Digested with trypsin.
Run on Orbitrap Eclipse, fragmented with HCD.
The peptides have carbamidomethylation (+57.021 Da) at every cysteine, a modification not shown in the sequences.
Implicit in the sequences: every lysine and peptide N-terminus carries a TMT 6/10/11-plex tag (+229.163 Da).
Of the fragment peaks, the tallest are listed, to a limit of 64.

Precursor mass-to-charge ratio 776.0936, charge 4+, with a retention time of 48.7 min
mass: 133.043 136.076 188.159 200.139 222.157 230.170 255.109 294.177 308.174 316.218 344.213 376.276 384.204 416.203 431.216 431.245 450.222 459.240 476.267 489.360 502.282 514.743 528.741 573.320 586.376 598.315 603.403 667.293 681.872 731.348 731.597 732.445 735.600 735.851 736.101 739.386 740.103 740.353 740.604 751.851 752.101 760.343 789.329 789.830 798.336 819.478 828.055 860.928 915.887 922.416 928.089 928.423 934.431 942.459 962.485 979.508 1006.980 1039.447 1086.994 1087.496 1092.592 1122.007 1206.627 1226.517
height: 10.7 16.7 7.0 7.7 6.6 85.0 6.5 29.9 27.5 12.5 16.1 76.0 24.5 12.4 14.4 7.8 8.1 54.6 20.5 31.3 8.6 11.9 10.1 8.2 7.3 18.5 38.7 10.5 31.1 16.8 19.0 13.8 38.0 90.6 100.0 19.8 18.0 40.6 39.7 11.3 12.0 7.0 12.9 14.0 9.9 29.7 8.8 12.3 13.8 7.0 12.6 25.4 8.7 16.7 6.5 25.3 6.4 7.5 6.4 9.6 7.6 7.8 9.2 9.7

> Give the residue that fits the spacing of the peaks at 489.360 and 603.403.
Gap: 114.043 | Match: asparagine (N) | Residue mass: 114.043

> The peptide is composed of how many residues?
Residue count: 20.

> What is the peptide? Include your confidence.
NDRM[Oxidation]S[Phospho]CEYNEDRNICSENLK
Conf.: high
Close rivals: n/a

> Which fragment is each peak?
133.043 imm C(cam); 136.076 imm Y; 230.170 whole tag; 308.174 b3++; 316.218 a1+; 344.213 b1+; 376.276 y1+; 416.203 b5-H3PO4++; 431.245 a2+; 459.240 b2+; 489.360 y2+; 586.376 y3-NH3+; 598.315 b3-NH3+; 603.403 y3+; 681.872 y9++; 732.445 y4+; 739.386 y10++; 819.478 y5+; 860.928 y12++; 942.459 y13++; 962.485 y6-NH3+; 979.508 y6+; 1006.980 y14++; 1086.994 y15++; 1087.496 y15++ iso1; 1092.592 y7+; 1206.627 y8+

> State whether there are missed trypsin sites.
2 missed: after R3 and R12.

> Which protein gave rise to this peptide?
Protein transport protein SEC16, putative (PF3D7_1119900, Q8IIG8), residues 432 to 451.

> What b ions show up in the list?
b1, b2 and b3.